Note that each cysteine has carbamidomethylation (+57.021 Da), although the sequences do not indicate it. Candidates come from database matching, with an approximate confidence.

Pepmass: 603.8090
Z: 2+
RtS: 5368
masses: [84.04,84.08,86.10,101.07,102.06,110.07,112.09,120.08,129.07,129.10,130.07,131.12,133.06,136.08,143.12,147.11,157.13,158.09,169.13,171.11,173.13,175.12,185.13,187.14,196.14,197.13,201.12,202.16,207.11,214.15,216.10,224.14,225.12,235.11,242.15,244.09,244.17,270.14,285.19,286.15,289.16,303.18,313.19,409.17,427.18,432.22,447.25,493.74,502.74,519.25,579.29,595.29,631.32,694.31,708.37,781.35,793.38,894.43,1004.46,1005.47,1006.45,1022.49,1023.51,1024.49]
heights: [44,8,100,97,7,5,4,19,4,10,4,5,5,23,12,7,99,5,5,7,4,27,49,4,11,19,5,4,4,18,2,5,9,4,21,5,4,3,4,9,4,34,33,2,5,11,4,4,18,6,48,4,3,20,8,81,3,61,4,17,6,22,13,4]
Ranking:
* ALQLSDFEQR, 99%
Formula: C52H83N15O18 | Theoretical neutral mass: 1205.6041 Da | Intensity explained: 78% | Bonds covered: 8 of 9 | Protein match: Thylakoid membrane protein slr0575 (LOC100810571, C6T7J8) | Taxon: Glycine max | Measured neutral mass: 1205.603 Da | Order not shown by the fragments: A1-L2
Annotated peaks: [(175.12, "y1"), (303.18, "y2"), (432.22, "y3"), (579.29, "y4"), (694.31, "y5"), (781.35, "y6"), (894.43, "y7"), (1022.49, "y8"), (185.13, "b2"), (313.19, "b3"), (158.09, "y1-17"), (286.15, "y2-17"), (1005.47, "y8-17"), (502.74, "y8-18^2+"), (157.13, "a2"), (285.19, "a3"), (173.13, "int(LS-28)"), (201.12, "int(LS)"), (214.15, "int(LQ-28)"), (242.15, "int(LQ)"), (84.04, "Imm-E-18"), (86.10, "Imm-L/I"), (101.07, "Imm-Q"), (102.06, "Imm-E"), (112.09, "Imm-R-17"), (120.08, "Imm-F")]

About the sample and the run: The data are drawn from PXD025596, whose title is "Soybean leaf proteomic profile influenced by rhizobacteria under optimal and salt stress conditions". The sample analysed here came from Glycine max. Experimental condition: material: leaf; setting: growth chamber, vermiculite; time: 28 days after planting. The peptides result from digestion with trypsin. Mass spectrometer used: Q Exactive HF.